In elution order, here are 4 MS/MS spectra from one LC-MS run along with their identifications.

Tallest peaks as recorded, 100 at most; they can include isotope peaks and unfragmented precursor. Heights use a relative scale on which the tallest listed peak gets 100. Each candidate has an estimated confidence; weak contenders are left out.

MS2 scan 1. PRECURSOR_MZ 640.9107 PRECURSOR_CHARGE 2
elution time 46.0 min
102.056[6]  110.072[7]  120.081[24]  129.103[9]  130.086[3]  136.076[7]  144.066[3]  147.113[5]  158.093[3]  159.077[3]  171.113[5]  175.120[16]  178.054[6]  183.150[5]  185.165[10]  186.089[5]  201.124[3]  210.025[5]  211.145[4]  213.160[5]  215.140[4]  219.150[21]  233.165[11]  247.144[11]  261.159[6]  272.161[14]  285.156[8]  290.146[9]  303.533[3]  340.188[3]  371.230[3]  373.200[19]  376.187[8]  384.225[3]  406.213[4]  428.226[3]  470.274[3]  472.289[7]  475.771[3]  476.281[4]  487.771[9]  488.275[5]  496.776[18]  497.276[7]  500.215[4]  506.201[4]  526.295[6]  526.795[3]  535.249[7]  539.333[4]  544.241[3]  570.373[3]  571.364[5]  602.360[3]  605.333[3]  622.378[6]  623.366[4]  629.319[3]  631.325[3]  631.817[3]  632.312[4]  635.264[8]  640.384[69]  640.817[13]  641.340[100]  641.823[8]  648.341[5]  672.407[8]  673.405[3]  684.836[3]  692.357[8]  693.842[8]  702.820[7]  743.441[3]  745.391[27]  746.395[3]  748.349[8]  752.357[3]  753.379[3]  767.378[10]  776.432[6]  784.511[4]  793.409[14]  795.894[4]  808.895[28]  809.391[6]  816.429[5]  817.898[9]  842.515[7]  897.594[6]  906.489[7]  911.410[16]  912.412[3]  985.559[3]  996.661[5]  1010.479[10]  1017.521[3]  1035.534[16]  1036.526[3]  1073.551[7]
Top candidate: NAVVLTIGKPLR
Conf.: 90%
Next best: none found
Precursor mass error: +7.2 ppm; Matched intensity: 6%; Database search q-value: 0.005; Protein match: DUF624 domain-containing protein (KB449_08105, A0ABT6TDP1); Protein positions: 169-180
Peak assignments: y1 = 175.12 | y5 = 570.37 | y7 = 784.51 | y8 = 897.59 | y9 = 996.66 | b2 = 186.09 | b3 = 285.16 | b4 = 384.23 | a2 = 158.09

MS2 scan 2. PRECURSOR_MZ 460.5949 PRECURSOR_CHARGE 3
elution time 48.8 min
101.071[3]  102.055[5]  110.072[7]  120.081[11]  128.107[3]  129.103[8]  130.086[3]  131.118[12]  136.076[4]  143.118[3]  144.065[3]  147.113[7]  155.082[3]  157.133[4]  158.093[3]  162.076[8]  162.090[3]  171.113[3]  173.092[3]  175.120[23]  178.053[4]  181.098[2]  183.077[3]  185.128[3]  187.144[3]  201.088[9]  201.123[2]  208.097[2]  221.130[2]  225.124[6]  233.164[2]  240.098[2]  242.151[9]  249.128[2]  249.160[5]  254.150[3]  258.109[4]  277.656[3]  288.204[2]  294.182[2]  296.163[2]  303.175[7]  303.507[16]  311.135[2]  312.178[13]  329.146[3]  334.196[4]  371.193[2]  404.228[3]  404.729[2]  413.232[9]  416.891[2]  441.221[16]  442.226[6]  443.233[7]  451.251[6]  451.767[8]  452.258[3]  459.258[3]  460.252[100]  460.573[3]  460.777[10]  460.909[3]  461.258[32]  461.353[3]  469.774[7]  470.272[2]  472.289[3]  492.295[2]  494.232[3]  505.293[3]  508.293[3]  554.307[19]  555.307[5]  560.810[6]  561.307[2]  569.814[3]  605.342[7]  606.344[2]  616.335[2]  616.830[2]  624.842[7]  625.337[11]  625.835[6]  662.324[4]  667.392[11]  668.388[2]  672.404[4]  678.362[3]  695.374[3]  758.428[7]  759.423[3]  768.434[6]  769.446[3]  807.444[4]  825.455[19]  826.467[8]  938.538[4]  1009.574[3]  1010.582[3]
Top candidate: IQEALGTLLEHR
Conf.: 99%
Next best: none found
Precursor mass error: +4.3 ppm; Matched intensity: 44%; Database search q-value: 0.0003; Protein match: ABC transporter ATP-binding protein (KB449_11325, A0ABT6TFE0); Protein positions: 533-544
Peak assignments: y1 = 175.12 | y2 = 312.18 | y3 = 441.22 | y4 = 554.31 | y4^2 = 277.66 | y5 = 667.39 | y5^2 = 334.20 | y6 = 768.43 | y7 = 825.46 | y7^2 = 413.23 | y8 = 938.54 | y8^2 = 469.77 | y9 = 1009.57 | y9^2 = 505.29 | y10^2 = 569.81 | b2 = 242.15 | b3 = 371.19 | y1-NH3 = 158.09 | y7-H2O = 807.44 | y7-H2O^2 = 404.23 | y10-H2O^2 = 560.81 | y11-H2O^2 = 624.84 | y11-NH3^2 = 625.34 | b2-NH3 = 225.12 | b7-H2O = 695.37 | LG-CO internal = 143.12 | AL-CO internal = 157.13 | LG internal = 171.11 | EA-CO internal = 173.09 | EA-H2O internal = 183.08 | AL internal = 185.13 | EA internal = 201.09 | QE-H2O internal = 240.10 | QE internal = 258.11 | QEA-H2O internal = 311.14 | QEA internal = 329.15 | QEAL internal = 442.23 | immonium Q = 101.07 | immonium E = 102.06 | immonium H = 110.07 | y7-H2O^2 M+1 = 404.73 | y8^2 M+1 = 470.27 | y4 M+1 = 555.31 | y10-H2O^2 M+1 = 561.31 | y11-NH3^2 M+1 = 625.84 | y9 M+1 = 1010.58

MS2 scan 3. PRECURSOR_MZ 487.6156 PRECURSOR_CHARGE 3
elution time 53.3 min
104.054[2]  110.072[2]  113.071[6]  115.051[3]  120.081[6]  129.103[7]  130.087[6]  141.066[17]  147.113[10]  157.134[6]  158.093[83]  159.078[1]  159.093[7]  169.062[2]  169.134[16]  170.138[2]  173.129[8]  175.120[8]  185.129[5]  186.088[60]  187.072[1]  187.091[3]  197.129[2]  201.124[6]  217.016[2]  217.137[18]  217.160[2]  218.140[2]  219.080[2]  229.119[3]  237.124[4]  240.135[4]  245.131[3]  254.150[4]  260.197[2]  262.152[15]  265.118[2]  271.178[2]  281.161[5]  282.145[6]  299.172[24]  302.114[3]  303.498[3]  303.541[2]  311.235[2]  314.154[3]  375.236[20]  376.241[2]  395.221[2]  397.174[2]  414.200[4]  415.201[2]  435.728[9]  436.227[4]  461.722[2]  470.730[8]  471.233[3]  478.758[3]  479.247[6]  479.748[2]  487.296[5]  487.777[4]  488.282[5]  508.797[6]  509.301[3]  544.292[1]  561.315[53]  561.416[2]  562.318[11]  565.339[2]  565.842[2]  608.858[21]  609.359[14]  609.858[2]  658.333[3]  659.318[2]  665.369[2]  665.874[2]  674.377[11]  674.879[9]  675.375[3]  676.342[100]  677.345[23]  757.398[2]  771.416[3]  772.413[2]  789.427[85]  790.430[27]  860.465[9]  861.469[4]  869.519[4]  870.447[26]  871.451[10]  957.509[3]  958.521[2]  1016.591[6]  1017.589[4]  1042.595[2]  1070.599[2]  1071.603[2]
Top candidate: IMSIFGVRPEAIK
Conf.: 90%
Next best: none found
Precursor mass error: +2.0 ppm; Matched intensity: 16%; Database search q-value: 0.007; Protein match: UDP-N-acetylglucosamine 2-epimerase (non-hydrolyzing) (wecB, A0ABT6TTT3); Protein positions: 6-18
Peak assignments: y1 = 147.11 | y2 = 260.20 | y8 = 869.52 | y9 = 1016.59 | y9^2 = 508.80 | y10^2 = 565.34 | y11^2 = 608.86 | y12^2 = 674.38 | b2 = 245.13 | y1-H2O = 129.10 | y1-NH3 = 130.09 | y12-H2O^2 = 665.37 | b3-H2O = 314.15 | a2 = 217.14 | immonium M = 104.05 | immonium F = 120.08 | a2 M+1 = 218.14 | y9^2 M+1 = 509.30 | y10^2 M+1 = 565.84 | y11^2 M+1 = 609.36 | y11^2 M+2 = 609.86 | y12-H2O^2 M+1 = 665.87 | y12^2 M+1 = 674.88 | y12^2 M+2 = 675.38 | y9 M+1 = 1017.59

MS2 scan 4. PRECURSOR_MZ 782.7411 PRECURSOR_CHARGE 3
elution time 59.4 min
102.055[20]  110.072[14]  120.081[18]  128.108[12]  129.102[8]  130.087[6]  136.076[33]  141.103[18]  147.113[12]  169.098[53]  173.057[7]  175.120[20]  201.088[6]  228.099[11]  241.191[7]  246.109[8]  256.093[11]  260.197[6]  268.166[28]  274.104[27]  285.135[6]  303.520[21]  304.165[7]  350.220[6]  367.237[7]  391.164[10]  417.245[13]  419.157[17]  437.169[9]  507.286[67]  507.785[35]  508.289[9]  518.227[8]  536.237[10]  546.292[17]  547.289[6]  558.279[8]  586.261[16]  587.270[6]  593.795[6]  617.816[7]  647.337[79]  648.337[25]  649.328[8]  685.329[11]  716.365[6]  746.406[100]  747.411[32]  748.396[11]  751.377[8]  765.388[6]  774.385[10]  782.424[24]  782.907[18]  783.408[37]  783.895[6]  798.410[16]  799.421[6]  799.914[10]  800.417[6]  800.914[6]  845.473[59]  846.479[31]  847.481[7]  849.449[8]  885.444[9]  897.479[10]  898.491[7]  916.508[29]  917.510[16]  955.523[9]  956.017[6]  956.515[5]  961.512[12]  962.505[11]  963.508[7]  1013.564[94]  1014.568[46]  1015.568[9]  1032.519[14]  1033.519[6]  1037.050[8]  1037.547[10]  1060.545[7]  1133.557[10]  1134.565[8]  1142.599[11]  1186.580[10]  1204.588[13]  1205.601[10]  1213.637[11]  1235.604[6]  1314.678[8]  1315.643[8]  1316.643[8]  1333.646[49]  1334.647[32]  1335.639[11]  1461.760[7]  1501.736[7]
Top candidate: DGTYVLVHFTAEPAVVTELER
Conf.: 99%
Next best: none found
Precursor mass error: +4.7 ppm; Matched intensity: 81%; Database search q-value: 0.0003; Protein match: Small ribosomal subunit protein bS6 (rpsF, A0ABT6TRK2); Protein positions: 56-76
Peak assignments: y1 = 175.12 | y2 = 304.17 | y3 = 417.25 | y4 = 546.29 | y5 = 647.34 | y6 = 746.41 | y7 = 845.47 | y8 = 916.51 | y9 = 1013.56 | y9^2 = 507.29 | y10 = 1142.60 | y11 = 1213.64 | y12 = 1314.68 | y13 = 1461.76 | y14^2 = 799.91 | y15^2 = 849.45 | y17^2 = 955.52 | y18^2 = 1037.05 | b2 = 173.06 | b3 = 274.10 | b4 = 437.17 | b5 = 536.24 | b6 = 649.33 | b7 = 748.40 | b8 = 885.44 | b9 = 1032.52 | b10 = 1133.56 | b11 = 1204.59 | b12 = 1333.65 | b14 = 1501.74 | b14^2 = 751.38 | y16-NH3^2 = 897.48 | b3-H2O = 256.09 | b4-H2O = 419.16 | b5-H2O = 518.23 | b10-H2O^2 = 558.28 | b11-H2O = 1186.58 | b11-H2O^2 = 593.80 | b12-H2O = 1315.64 | a3 = 246.11 | PA-CO internal = 141.10 | PA internal = 169.10 | AE internal = 201.09 | PAV internal = 268.17 | HF internal = 285.14 | LVH internal = 350.22 | PAVV internal = 367.24 | immonium E = 102.06 | immonium H = 110.07 | immonium F = 120.08 | immonium Y = 136.08 | y9^2 M+1 = 507.79 | y9^2 M+2 = 508.29 | y5 M+1 = 648.34 | y6 M+1 = 747.41 | y14^2 M+1 = 800.42 | y14^2 M+2 = 800.91 | y7 M+1 = 846.48 | y7 M+2 = 847.48 | y8 M+1 = 917.51 | y17^2 M+1 = 956.02 | y17^2 M+2 = 956.52 | y9 M+1 = 1014.57 | y9 M+2 = 1015.57 | b9 M+1 = 1033.52 | y18^2 M+1 = 1037.55 | b10 M+1 = 1134.57 | b11 M+1 = 1205.60 | b12-H2O M+1 = 1316.64 | b12 M+1 = 1334.65 | b12 M+2 = 1335.64

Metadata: Sample source (organism): Cohnella sp. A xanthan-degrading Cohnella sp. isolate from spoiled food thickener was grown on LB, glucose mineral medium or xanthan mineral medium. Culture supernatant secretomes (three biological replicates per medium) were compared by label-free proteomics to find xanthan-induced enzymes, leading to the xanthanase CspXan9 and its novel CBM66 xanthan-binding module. Sample details: strain: 56 VKM B-36720; genome: JAZDQE000000000; material: culture supernatant (secretome); extract: in-gel tryptic digest. Digestion protease: trypsin. The mass spectrometer used was Q Exactive HF, with HCD as the fragmentation method.